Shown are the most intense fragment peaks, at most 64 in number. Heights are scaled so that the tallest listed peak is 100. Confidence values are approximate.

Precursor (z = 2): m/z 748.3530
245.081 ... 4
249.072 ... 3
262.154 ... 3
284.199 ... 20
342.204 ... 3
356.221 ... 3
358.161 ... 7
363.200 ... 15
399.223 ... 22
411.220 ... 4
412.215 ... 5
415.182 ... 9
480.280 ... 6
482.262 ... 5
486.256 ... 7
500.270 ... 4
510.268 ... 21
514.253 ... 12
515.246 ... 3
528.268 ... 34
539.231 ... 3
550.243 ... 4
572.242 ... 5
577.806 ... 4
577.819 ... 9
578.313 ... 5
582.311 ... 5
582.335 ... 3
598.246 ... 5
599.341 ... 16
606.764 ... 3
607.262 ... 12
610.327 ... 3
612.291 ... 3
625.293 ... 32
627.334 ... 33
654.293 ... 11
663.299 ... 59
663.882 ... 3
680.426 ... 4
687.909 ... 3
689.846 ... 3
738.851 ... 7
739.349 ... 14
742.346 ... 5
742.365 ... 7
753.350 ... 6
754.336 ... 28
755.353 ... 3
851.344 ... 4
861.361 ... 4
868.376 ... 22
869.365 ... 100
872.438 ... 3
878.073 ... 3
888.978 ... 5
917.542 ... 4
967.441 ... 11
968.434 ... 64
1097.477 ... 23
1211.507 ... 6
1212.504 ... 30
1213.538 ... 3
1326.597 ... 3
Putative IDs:
* GLIDEVDQ[Deamidated]DFTSR | almost certain
Modifications: deamidation on Q8; Calculated mass: 1494.6838 Da; Mass error: +5.1 ppm; Protein: Fibrinogen alpha chain (FGA, P02672); Residues: 75-87; Observed mass: 1494.691 Da
Labelled peaks:
y2	262.15
b3	284.20
int. LID	342.20
int. IDE	358.16
y3	363.20
b4	399.22
a5	500.27
y4	510.27
b5	528.27
y10-NH3++	598.25
a6	599.34
y5	625.29
b6	627.33
y11-H2O++	654.29
y11++	663.30
p-H2O++	739.35
b7	742.37
y6	754.34
y7	869.37
y8	968.43
y9	1097.48
y10	1212.50

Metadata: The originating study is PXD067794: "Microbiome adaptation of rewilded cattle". Material from Bos taurus was analysed. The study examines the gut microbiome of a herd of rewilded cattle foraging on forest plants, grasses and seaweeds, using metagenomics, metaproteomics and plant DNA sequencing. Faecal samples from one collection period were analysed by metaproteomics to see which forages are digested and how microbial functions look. The proteins underwent trypsin digestion. For these measurements the instrument was timsTOF Pro.